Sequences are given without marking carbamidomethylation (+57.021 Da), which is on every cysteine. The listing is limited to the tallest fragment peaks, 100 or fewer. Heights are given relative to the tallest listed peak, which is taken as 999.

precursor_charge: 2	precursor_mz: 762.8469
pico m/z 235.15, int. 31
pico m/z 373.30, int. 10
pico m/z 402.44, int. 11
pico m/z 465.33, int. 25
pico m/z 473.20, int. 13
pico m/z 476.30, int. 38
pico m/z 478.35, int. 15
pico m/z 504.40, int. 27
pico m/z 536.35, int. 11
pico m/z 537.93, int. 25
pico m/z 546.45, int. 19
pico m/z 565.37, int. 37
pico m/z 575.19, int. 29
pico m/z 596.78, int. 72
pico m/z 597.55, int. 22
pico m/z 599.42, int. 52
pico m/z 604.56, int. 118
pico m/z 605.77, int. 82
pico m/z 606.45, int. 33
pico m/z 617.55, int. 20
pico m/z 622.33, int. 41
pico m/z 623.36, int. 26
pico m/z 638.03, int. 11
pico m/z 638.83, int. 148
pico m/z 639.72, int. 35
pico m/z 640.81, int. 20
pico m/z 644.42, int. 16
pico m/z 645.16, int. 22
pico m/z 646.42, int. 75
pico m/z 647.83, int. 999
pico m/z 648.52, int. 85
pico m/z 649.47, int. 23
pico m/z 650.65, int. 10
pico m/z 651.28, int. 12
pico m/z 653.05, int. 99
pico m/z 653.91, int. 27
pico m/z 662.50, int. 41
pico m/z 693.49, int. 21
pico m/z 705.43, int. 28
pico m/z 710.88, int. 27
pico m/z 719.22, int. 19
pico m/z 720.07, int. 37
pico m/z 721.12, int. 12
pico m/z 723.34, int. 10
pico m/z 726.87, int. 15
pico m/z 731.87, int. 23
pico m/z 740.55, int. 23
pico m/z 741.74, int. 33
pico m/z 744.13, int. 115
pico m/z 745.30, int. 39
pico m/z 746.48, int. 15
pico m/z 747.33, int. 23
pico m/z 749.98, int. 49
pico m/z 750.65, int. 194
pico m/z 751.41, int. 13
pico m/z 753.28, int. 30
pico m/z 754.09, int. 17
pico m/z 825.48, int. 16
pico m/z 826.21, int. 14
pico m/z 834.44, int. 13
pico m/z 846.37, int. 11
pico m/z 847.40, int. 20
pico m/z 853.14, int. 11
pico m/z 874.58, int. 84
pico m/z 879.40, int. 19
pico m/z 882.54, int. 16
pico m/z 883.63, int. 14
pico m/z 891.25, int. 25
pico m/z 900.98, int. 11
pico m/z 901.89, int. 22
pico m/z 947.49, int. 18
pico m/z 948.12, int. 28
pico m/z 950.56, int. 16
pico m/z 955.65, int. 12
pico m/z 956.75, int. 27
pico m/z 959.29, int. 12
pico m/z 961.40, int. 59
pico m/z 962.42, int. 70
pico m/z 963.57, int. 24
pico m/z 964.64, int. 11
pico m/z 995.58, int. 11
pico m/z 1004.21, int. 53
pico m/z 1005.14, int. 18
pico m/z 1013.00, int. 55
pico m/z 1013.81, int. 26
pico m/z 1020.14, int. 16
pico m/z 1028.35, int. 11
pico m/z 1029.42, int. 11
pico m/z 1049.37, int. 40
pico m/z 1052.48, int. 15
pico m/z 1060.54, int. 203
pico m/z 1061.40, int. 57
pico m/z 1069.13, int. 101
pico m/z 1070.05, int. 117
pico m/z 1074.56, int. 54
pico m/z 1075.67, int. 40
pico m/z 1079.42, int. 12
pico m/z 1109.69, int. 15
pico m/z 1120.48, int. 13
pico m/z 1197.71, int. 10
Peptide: DDPHWDIAVWDR, high
Theoretical neutral mass: 1523.6793 Da | Precursor error: -0.1 ppm | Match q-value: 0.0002 | Stretches of unproven order: D6-I7, W10-R12
Peak labels: 465.33 = b4+, 476.30 = y3+, 575.19 = y4+, 599.42 = y9++, 638.83 = y10-H2O++, 646.42 = y5+, 647.83 = y10++, 705.43 = y11++, 874.58 = y7+, 1049.37 = b9+, 1060.54 = y8+, 1061.40 = y8+ 13C

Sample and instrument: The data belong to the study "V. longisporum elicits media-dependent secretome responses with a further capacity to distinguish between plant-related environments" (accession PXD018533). Taxonomy: Verticillium longisporum. Peptides were generated by digestion with trypsin. Instrument: LTQ Orbitrap Velos; fragmentation: CID. Fragments were measured at unit resolution, so match them within 0.5 m/z.